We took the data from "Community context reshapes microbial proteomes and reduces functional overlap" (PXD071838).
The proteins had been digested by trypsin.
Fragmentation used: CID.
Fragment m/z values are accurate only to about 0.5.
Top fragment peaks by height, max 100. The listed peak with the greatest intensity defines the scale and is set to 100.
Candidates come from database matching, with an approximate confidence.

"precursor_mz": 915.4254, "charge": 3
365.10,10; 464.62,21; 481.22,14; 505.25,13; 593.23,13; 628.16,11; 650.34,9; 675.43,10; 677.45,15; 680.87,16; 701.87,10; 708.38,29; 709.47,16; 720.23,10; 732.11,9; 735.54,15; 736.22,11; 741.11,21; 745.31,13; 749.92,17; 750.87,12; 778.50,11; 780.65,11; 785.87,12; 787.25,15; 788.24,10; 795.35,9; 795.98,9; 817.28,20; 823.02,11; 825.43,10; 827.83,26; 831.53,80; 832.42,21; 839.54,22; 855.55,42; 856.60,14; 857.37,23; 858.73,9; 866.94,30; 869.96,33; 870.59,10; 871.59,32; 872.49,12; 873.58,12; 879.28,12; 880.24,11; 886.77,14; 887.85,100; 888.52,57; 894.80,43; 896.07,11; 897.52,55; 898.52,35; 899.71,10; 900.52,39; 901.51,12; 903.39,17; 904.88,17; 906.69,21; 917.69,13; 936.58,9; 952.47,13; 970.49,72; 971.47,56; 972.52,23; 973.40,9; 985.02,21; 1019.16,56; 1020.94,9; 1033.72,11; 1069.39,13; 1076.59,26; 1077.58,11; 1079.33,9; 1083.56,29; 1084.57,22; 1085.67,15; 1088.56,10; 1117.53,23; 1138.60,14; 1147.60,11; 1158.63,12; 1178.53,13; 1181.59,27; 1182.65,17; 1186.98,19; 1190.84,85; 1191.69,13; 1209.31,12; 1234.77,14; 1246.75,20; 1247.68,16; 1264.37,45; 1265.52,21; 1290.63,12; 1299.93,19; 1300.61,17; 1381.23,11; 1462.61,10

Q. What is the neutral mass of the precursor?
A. That works out to 2743.254 Da: (m/z − 1.00728) × 3.

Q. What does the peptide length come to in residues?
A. Residues: 24.

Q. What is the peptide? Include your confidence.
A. {"HM[Oxidation]QVGPAYAPITSEYLDFDEVM[Oxidation]AK": 0.98}

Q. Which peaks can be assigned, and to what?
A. 365.10 is y3 | 593.23 is y5 | 708.38 is y6 | 709.47 is y6 isotope | 732.11 is y12++ | 749.92 is b14++ | 831.53 is b15++ | 855.55 is y7 | 856.60 is y7 isotope | 887.85 is b16++ or y15++ | 900.52 is b8 | 901.51 is b8 isotope | 952.47 is y8-H2O | 970.49 is y8 | 1019.16 is b18++ | 1076.59 is b19++ | 1083.56 is y9 | 1084.57 is y9 isotope | 1088.56 is y19++ | 1181.59 is b11 | 1182.65 is b11 isotope | 1190.84 is b21++ | 1246.75 is y10 | 1247.68 is y10 isotope | 1264.37 is b22++ | 1462.61 is y12

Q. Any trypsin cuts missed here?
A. No.